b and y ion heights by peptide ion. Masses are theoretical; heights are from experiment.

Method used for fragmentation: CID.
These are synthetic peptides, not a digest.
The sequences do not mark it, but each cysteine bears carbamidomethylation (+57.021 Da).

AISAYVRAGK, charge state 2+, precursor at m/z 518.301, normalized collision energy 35
<peaks>
[185.128,90] b2
[204.134,10] y2
[272.160,50] b3
[275.171,30] y3
[343.198,30] b4
[347.206,30] y6^2
[382.724,60] y7^2
[426.240,999] y8^2
[431.272,110] y4
[482.782,100] y9^2
[506.261,50] b5
[530.341,200] y5
[605.329,20] b6
[693.404,340] y6
[761.430,50] b7
[764.441,160] y7
[832.468,30] b8
[851.473,709] y8
[889.489,80] b9
</peaks>

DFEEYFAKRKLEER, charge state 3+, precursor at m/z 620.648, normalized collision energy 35
<peaks>
[175.119,10] y1
[217.106,20] y3^2
[263.103,60] b2
[304.162,40] y2
[392.145,30] b3
[433.204,10] y3
[479.793,30] y7^2
[515.312,50] y8^2
[515.729,60] b8^2
[521.188,40] b4
[546.288,50] y4
[588.846,120] y9^2
[593.780,50] b9^2
[657.828,30] b10^2
[670.378,430] y10^2
[674.383,40] y5
[684.251,10] b5
[714.370,20] b11^2
[734.899,619] y11^2
[778.891,40] b12^2
[799.420,999] y12^2
[843.412,230] b13^2
</peaks>

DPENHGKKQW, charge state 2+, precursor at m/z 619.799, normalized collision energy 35
<peaks>
[333.156,10] y2
[342.130,10] b3
[449.238,30] y7^2
[461.251,20] y3
[513.759,20] y8^2
[517.754,70] b9^2
[562.286,999] y9^2
[589.346,20] y4
[593.231,30] b5
[646.367,20] y5
[778.348,20] b7
[783.426,20] y6
[897.469,20] y7
[906.443,20] b8
</peaks>

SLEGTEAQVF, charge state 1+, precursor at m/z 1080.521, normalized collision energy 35
<peaks>
[393.213,10] y3
[488.235,20] b5
[617.278,40] b6
[688.315,60] b7
[751.362,30] y7
[816.373,260] b8
[880.405,120] y8
[915.442,999] b9
</peaks>

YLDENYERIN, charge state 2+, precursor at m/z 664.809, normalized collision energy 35
<peaks>
[246.145,105] y2
[277.155,210] b2
[347.680,11] y5^2
[392.182,168] b3
[402.246,337] y3
[404.701,32] y6^2
[469.222,21] y7^2
[521.224,105] b4
[526.736,74] y8^2
[531.289,662] y4
[542.241,515] b8^2
[583.278,84] y9^2
[598.783,820] b9^2
[635.267,189] b5
[694.352,389] y5
[798.330,147] b6
[808.395,368] y6
[927.373,137] b7
[937.437,252] y7
[1052.464,999] y8
[1083.474,368] b8
[1165.548,21] y9
[1196.558,442] b9
</peaks>

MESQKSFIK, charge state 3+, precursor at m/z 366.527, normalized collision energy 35
<peaks>
[130.602,20] y2^2
[147.113,30] y1
[247.652,20] y4^2
[260.197,30] y2
[261.090,80] b2
[348.122,20] b3
[375.729,20] y6^2
[407.265,20] y3
[419.245,639] y7^2
[483.766,999] y8^2
[494.297,60] y4
[622.392,20] y5
</peaks>